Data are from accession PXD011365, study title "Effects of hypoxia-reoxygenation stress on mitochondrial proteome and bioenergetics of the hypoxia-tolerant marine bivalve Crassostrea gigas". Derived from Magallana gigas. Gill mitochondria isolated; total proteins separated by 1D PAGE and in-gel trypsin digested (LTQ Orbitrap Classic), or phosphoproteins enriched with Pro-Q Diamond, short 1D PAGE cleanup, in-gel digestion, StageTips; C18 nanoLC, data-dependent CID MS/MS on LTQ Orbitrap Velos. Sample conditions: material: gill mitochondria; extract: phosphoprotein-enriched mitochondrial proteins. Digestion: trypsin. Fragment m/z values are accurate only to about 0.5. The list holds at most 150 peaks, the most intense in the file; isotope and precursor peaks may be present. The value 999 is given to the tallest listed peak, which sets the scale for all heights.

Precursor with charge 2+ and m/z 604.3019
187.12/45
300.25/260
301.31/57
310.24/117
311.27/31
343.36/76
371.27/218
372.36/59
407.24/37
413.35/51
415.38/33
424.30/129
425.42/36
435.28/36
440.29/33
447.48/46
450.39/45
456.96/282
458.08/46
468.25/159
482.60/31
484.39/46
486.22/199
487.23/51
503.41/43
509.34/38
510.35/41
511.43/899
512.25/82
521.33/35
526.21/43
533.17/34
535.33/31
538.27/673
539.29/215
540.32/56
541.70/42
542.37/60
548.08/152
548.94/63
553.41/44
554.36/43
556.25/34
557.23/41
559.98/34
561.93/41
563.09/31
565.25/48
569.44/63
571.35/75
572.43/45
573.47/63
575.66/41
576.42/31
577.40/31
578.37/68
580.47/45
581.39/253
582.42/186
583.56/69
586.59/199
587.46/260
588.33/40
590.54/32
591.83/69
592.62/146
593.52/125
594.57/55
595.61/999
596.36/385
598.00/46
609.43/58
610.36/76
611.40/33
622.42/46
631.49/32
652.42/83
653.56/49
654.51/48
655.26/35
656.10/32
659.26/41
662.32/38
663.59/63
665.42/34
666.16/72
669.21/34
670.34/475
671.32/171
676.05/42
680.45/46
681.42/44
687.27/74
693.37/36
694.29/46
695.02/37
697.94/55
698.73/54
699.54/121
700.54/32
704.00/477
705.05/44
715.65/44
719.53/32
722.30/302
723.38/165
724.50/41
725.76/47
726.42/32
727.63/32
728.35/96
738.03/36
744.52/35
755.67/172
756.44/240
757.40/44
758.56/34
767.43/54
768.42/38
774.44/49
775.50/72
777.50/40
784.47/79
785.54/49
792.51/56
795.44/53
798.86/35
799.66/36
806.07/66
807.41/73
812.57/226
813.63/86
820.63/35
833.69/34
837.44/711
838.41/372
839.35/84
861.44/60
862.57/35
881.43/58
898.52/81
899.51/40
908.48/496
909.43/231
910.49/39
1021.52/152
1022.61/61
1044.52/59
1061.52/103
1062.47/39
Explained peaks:
m/z 187.12: b2
m/z 300.25: b3
m/z 310.24: y2
m/z 371.27: b4
m/z 372.36: b4 13C
m/z 407.24: y3-NH3
m/z 424.30: y3
m/z 425.42: y3 13C
m/z 468.25: b5-H2O
m/z 486.22: b5
m/z 487.23: b5 13C
m/z 511.43: y9 2+
m/z 538.27: y4
m/z 539.29: y4 13C
m/z 581.39: b6-H2O
m/z 595.61: prec-H2O 2+
m/z 652.42: b7-H2O
m/z 670.34: b7
m/z 671.32: b7 13C
m/z 722.30: y6
m/z 723.38: y6 13C
m/z 756.44: a8
m/z 784.47: b8
m/z 785.54: b8 13C
m/z 837.44: y7
m/z 838.41: y7 13C
m/z 881.43: b9-NH3
m/z 898.52: b9
m/z 899.51: b9 13C
m/z 908.48: y8
m/z 909.43: y8 13C
m/z 1021.52: y9
m/z 1022.61: y9 13C
m/z 1044.52: b10-NH3
m/z 1061.52: b10
m/z 1062.47: b10 13C
Best hit: GELADLANNYK [99%]
PTMs: none; Elemental formula: C52H82N14O19; Calculated monoisotopic mass: 1206.5881 Da; Error: +1.0 ppm; Explained intensity: 52%; Cleavages seen: 8 of 10; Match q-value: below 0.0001; Neutral mass: 1206.589 Da